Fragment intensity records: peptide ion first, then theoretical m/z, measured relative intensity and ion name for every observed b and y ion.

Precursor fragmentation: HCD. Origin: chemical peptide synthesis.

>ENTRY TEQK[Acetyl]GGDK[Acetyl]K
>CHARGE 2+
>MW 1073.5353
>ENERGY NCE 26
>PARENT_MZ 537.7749
       M/Z     height        ion
--------------------------------
    147.11        130         y1
    231.10        500         b2
    317.22        400         y2
    359.16        160         b3
    422.73        950      y7 2+
    487.25         50      y8 2+
    489.27         70         y4
    529.26        580         b4
    546.29       1000         y5
    716.39        650         y6
    758.33         50         b7
    844.45        700         y7
//

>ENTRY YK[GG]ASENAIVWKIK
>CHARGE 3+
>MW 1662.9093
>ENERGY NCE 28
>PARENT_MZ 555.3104
       M/Z     height        ion
--------------------------------
    136.07        100 immonium Y
    147.11         90         y1
    260.20         60         y2
    337.22        120      y5 2+
    388.29        100         y3
    393.77        110      y6 2+
    404.19        160      b6 2+
    406.21         70         b2
    429.28         50      y7 2+
    439.70        220      b7 2+
    477.25         30         b3
    486.31         30      y8 2+
    496.25         50      b8 2+
    574.37        480         y4
    594.34         40     y10 2+
    629.86        250     y11 2+
    673.44       1000         y5
    693.32        130         b5
    750.93         70     y12 2+
    759.41         30     b12 2+
    786.52        310         y6
    807.36        250         b6
    857.56         90         y7
    878.40        710         b7
    991.48        130         b8
   1090.55         40         b9
   1276.63         20        b10
//

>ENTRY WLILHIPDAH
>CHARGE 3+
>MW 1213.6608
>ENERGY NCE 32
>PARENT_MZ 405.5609
       M/Z     height        ion
--------------------------------
    156.08        770         y1
    220.10         80      y4 2+
    227.11        610         y2
    300.17         60         b2
    332.20         30      b5 2+
    342.14        130         y3
    345.17        240      y6 2+
    401.71        100      y7 2+
    413.25         60         b3
    439.19       1000         y4
    458.26         30      y8 2+
    514.80         30      y9 2+
    552.28        210         y5
    663.40         20         b5
    689.34         60         y6
    802.42         30         y7
//

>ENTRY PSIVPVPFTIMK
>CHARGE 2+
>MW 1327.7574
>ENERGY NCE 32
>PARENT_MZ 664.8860
       M/Z     height        ion
--------------------------------
    147.11         40         y1
    185.09        350         b2
    278.15         30         y2
    298.18        720         b3
    368.71         10      y6 2+
    391.24         30         y3
    397.24        190         b4
    466.77         20      y8 2+
    492.29         60         y4
    494.30         20         b5
    593.37         20         b6
    736.41        570         y6
    835.47         50         y7
    932.53       1000         y8
   1031.60        180         y9
   1144.68         60        y10
   1231.71         70        y11
//

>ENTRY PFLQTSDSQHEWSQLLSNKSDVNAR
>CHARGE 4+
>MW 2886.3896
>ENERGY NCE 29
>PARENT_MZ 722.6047
       M/Z     height        ion
--------------------------------
    175.12         95         y1
    245.13       1000         b2
    358.21        302         b3
    360.20         63         y3
    395.21         79      y7 2+
    452.24         95      y8 2+
    459.27        286         y4
    486.27        143         b4
    495.75        175      y9 2+
    552.29        111     y10 2+
    571.27         63     b10 2+
    574.29        175         y5
    587.32         48         b5
    608.84         79     y11 2+
    628.65        143     y16 3+
    635.79        127     b11 2+
    661.33        793         y6
    671.34         32     y17 3+
    672.87         48     y12 2+
    674.35         32         b6
    700.35        159     y18 3+
    716.38        190     y13 2+
    728.83         79     b12 2+
    738.69         32     y19 3+
    767.70        159     y20 3+
    772.34         95     b13 2+
    789.42        222         y7
    801.38        460     y21 3+
    809.42        317     y14 2+
    836.37        175     b14 2+
    844.07        222     y22 3+
    873.94        222     y15 2+
    876.41        175         b8
    881.76        492     y23 3+
    892.92        111     b15 2+
    903.46        175         y8
    930.79        190     y24 3+
    942.47        238     y16 2+
    949.46         16     b16 2+
    990.50        476         y9
   1004.47         48         b9
   1006.50         32     y17 2+
   1050.02         79     y18 2+
   1103.58        175        y10
   1107.53         48     y19 2+
   1151.05        111     y20 2+
   1201.57        206     y21 2+
   1216.66         48        y11
   1265.60         32     y22 2+
   1270.57         16        b11
   1431.76         32        y13
//

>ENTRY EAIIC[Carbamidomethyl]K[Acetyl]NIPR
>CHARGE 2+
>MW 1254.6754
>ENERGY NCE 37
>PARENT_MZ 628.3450
       M/Z     height        ion
--------------------------------
    175.12         80         y1
    201.09        410         b2
    272.17        450         y2
    314.17        150         b3
    385.26         60         y3
    415.22        100      y6 2+
    471.76         20      y7 2+
    499.30        150         y4
    669.40        270         y5
    829.43       1000         y6
    942.52        740         y7
   1055.60        130         y8
//

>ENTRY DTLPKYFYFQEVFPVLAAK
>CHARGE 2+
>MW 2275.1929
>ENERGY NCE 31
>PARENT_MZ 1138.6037
       M/Z     height        ion
--------------------------------
    147.11        118         y1
    217.08        145         b2
    218.15        237         y2
    289.19        355         y3
    330.17         79         b3
    402.27        421         y4
    427.22         26         b4
    501.34         39         y5
    555.31         39         b5
    598.39       1000         y6
    652.32         53     b10 2+
    716.84        184     b11 2+
    718.38        329         b6
    745.46        434         y7
    766.38         66     b12 2+
    839.91         26     b13 2+
    844.53        158         y8
    865.45        171         b7
    925.50         26     y15 2+
    973.57        171         y9
    974.02        592     y16 2+
   1028.51         79         b8
   1030.57         53     y17 2+
   1081.09         26     y18 2+
   1101.63        158        y10
   1175.58         66         b9
   1248.70        237        y11
   1303.64         26        b10
   1411.76        211        y12
   1432.68         39        b11
   1531.75         53        b12
   1558.83        171        y13
   1678.82         53        b13
   1721.89         79        y14
//

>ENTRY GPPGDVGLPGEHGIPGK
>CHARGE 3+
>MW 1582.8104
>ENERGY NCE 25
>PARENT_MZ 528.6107
       M/Z     height        ion
--------------------------------
    155.08        190         b2
    252.13         20         b3
    301.19        120         y3
    424.18         10         b5
    446.24         70      y9 2+
    523.25         20         b6
    531.29         30     y11 2+
    580.82         30     y12 2+
    638.34         20     y13 2+
    666.85         80     y14 2+
    715.38       1000     y15 2+
    891.47        120         y9
   1061.57         20        y11
//

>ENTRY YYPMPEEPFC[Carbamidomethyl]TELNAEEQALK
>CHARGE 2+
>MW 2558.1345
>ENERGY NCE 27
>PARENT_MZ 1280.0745
       M/Z     height        ion
--------------------------------
    147.11         20         y1
    260.20         20         y2
    327.13        150         b2
    331.23         30         y3
    424.19        180         b3
    459.29         30         y4
    555.23         60         b4
    588.34         30         y5
    717.38         30         y6
    781.32         20         b6
    788.41         40         y7
    825.40         80     y14 2+
    889.92         30     y15 2+
    902.46         50         y8
    910.37         90         b7
   1002.96        940     y17 2+
   1015.54         50         y9
   1068.48         40     y18 2+
   1117.01       1000     y19 2+
   1144.58         40        y10
   1198.54         70     y20 2+
   1245.63         50        y11
   1405.66         40        y12
   1552.73         10        y13
   1649.78        310        y14
   1778.83         40        y15
   1907.87         10        y16
//

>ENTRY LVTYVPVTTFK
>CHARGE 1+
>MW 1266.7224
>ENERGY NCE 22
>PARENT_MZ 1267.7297
       M/Z     height        ion
--------------------------------
    395.23         10         y3
    477.27         80         b4
    496.28        100         y4
    576.34        130         b5
    673.39         20         b6
    692.40       1000         y6
    772.46         20         b7
    791.47         70         y7
    873.51         40         b8
    954.53         20         y8
    974.56         50         b9
   1055.58         60         y9
   1121.62         30        b10
//

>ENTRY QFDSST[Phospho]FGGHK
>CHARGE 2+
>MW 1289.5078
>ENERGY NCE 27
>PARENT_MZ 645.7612
       M/Z     height        ion
--------------------------------
    147.11        360         y1
    276.13        350         b2
    284.17        120         y2
    341.19         90         y3
    391.16        150         b3
    398.21        610         y4
    450.68        470      y8 2+
    508.20        250      y9 2+
    545.28        700         y5
    726.30        180         y6
    813.33        320         y7
    900.36        680         y8
   1015.39       1000         y9
   1162.46        140        y10
//

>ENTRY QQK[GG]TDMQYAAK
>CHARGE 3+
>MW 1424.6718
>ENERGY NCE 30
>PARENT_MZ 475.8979
       M/Z     height        ion
--------------------------------
    147.11        460         y1
    218.15        420         y2
    226.63         50      y4 2+
    257.12         90         b2
    289.19        430         y3
    356.18         80      y6 2+
    358.17         40      b5 2+
    423.69         50      b6 2+
    452.25       1000         y4
    499.26         50         b3
    580.31        540         y5
    585.28         80      y9 2+
    600.31         80         b4
    711.35        330         y6
    826.38        290         y7
    927.42        100         y8
//

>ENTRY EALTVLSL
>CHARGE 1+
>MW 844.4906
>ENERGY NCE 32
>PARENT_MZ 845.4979
       M/Z     height        ion
--------------------------------
    132.10         31         y1
    201.09        719         b2
    219.13        375         y2
    314.17       1000         b3
    332.22        219         y3
    415.22       1000         b4
    514.29        750         b5
    627.37        188         b6
//